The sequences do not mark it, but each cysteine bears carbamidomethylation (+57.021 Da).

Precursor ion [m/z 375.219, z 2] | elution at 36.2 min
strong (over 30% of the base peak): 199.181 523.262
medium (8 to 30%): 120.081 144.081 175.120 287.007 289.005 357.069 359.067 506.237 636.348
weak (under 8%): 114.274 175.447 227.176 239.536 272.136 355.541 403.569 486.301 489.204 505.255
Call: LISGGFR (90%)
Modifications: none
Theoretical neutral mass: 748.4232 Da
Protein: Phosphoserine phosphatase (PSPH, P78330)
Location: 107-113
Measured neutral mass: 748.423 Da
Termini: one end was not made by the enzyme
Order not fixed by the main ion series: S3-F6
Peak identities: {"imm(F)": 120.081, "y1+": 175.120, "a2+": 199.181, "b2+": 227.176, "y5-H2O+": 505.255, "y5-NH3+": 506.237, "y5+": 523.262, "y6+": 636.348}

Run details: This sample is of Homo sapiens origin. Recorded for this sample: material: laser-microdissected kidney biopsy tissue (FFPE); clinical group: idiopathic nephrotic syndrome. The enzyme used for digestion was trypsin. Mass spectrometer: Orbitrap Exploris 480. Fragmentation method: HCD.